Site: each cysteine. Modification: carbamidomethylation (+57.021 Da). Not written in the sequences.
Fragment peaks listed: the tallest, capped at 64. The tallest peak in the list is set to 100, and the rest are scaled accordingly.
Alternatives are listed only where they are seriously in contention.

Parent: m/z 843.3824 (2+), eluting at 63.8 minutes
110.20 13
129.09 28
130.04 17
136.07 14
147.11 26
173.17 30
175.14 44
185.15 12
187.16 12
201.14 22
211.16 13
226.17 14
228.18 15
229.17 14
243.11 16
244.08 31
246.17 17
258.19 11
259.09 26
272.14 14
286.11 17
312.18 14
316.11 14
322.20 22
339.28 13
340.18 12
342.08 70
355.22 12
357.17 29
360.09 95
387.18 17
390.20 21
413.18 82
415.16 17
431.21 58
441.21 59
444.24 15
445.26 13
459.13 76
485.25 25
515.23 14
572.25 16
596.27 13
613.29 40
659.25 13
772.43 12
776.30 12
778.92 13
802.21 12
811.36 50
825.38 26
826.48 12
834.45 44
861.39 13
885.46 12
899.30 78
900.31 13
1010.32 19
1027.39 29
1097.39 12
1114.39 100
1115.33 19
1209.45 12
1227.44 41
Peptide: [-17.0265]-QM[+15.9949]TVLSQGNDQYFR [high, 99%]
Error: -0.8 ppm
Peak identities: 136.07: immonium Y | 175.14: y1 | 259.09: b2 | 322.20: y2 | 342.08: b3-H2O | 360.09: b3 | 431.21: a4 | 441.21: b4-H2O or y7-H2O^2+ | 459.13: b4 | 485.25: y3 | 572.25: b5 | 596.27: y4-NH3 | 613.29: y4 | 659.25: b6 | 834.45: precursor-H2O^2+ | 899.30: y7 | 900.31: y7 iso1 | 1027.39: y8 | 1114.39: y9 | 1115.33: y9 iso1 | 1227.44: y10

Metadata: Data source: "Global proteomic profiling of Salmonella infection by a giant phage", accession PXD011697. Sample from Salmonella phage SPN3US. Sample conditions: material: cells; medium: M9CA medium with glucose. The sample was digested using trypsin. Instrument | Orbitrap Fusion Lumos. The fragment scans are low resolution (about ±0.5 m/z).